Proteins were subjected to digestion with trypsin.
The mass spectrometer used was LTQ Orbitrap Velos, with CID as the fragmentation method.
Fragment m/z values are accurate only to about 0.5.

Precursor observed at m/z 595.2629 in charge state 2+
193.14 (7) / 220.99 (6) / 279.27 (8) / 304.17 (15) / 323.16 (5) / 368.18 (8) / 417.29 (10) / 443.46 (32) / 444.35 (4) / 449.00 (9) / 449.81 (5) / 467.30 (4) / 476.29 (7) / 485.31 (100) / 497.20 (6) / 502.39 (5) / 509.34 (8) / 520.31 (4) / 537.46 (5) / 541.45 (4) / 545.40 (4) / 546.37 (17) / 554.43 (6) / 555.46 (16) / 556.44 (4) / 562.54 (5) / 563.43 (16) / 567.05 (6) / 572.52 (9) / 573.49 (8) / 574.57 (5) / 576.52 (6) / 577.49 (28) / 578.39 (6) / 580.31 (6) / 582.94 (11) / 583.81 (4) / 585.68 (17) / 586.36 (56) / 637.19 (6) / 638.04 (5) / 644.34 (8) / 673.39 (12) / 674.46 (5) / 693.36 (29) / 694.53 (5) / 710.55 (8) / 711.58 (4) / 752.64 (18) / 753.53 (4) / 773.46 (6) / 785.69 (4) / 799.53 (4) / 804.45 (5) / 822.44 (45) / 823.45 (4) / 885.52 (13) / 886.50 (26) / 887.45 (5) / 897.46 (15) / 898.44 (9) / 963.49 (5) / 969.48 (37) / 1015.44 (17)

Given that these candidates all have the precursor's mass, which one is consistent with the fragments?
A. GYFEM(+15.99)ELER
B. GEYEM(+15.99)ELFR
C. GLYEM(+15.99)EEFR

GYFEM(+15.99)ELER, labeled A. Matched fragment ions of the b and y series: 15 for A, 4 for B and 3 for C.

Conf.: 0.99
Peak assignments: {"193.14": "a2", "220.99": "b2", "304.17": "y2", "368.18": "b3", "417.29": "y3", "485.31": "y7²⁺", "497.20": "b4", "546.37": "y4", "586.36": "precursor-H2O²⁺", "644.34": "b5", "693.36": "y5", "694.53": "y5 iso1", "773.46": "b6", "804.45": "y6-H2O", "822.44": "y6", "823.45": "y6 iso1", "886.50": "b7", "887.45": "b7 iso1", "969.48": "y7", "1015.44": "b8"}